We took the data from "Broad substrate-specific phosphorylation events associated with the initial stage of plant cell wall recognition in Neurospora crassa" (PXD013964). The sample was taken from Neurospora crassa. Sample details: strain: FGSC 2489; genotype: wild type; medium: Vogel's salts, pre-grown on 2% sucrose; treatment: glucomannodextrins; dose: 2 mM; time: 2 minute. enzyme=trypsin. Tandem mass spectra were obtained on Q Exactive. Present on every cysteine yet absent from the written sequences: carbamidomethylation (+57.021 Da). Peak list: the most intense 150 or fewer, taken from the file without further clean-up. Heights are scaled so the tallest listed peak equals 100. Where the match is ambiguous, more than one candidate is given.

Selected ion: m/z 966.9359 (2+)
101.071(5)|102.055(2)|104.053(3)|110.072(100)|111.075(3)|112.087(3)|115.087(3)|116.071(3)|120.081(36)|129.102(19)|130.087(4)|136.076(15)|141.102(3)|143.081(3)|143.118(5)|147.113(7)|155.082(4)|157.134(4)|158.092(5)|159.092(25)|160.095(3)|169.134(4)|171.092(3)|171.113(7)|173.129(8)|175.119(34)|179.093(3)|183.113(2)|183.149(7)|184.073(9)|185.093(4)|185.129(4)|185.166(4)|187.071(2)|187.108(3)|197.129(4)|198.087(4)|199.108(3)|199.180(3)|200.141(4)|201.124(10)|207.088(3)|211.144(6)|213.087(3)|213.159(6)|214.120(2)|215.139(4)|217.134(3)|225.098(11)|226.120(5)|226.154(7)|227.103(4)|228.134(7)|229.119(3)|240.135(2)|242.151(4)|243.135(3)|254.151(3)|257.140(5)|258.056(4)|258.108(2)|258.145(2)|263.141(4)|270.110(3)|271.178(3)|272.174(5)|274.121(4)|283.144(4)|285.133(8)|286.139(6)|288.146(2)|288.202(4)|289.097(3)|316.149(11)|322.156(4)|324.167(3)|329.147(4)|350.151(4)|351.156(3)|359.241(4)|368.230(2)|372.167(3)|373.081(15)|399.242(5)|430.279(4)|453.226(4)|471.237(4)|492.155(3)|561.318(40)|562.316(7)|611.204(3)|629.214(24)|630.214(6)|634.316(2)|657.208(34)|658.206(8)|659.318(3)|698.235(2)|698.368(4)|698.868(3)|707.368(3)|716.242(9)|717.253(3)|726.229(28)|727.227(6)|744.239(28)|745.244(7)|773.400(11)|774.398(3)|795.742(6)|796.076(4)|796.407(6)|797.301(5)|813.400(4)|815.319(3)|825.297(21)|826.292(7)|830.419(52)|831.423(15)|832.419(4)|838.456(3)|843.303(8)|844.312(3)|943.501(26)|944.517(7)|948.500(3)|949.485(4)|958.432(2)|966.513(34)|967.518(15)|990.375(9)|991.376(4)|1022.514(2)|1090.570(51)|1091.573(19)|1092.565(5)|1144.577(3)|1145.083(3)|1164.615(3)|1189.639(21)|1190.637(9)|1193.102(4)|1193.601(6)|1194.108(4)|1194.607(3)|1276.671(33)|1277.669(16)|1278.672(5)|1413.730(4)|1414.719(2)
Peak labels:
y1 +R: 175.12
y2 +L: 288.20
y3 +A: 359.24
y4 +A: 430.28
y5 +M: 561.32
y7 +PD: 773.40
y8 +G: 830.42
y9 +L: 943.50
y10 +F: 1090.57
y11 +V: 1189.64
y12 +S: 1276.67
y13 +H: 1413.73
y13^2+: 707.37
b2 +CN(-nh3): 258.06
b3 +D: 373.08
b5 +FH: 657.21
b6 +S: 744.24
b7 +V: 843.30
b8 +F: 990.38
y1-17: 158.09
y2-17: 271.18
y6-17: 659.32
y13-18^2+: 698.37
b6-18: 726.23
b7-18: 825.30
a5: 629.21
a6: 716.24
a7: 815.32
precursor-17^2+: 958.43
int(AA-28): 115.09
int(AA): 143.08
int(LG-28): 143.12
int(GP): 155.08
int(AL-28): 157.13
int(LG): 171.11
int(PD-28): 185.09
int(AL): 185.13
int(SV): 187.11
int(HS-18): 207.09
int(PD): 213.09
int(HS): 225.10
int(FH-28): 257.14
int(GPD): 270.11
int(MAA): 274.12
int(FH): 285.13
int(HSV): 324.17
int(FHS): 372.17
int(FHSV): 471.24
imm M: 104.05
imm H: 110.07
imm R-17: 112.09
imm F: 120.08
imm H iso1: 111.08
y5 iso1: 562.32
a5 iso1: 630.21
b5 iso1: 658.21
y13-18^2+ iso1: 698.87
b6-18 iso1: 727.23
b6 iso1: 745.24
y7 iso1: 774.40
y8 iso1: 831.42
y8 iso2: 832.42
b7 iso1: 844.31
b8 iso1: 991.38
y10 iso1: 1091.57
y11 iso1: 1190.64
y12 iso1: 1277.67
y12 iso2: 1278.67
Peptide call: CN(-nh3)DFHSVFLGPDMAALR
How sure: 75%
Alternatives: n/a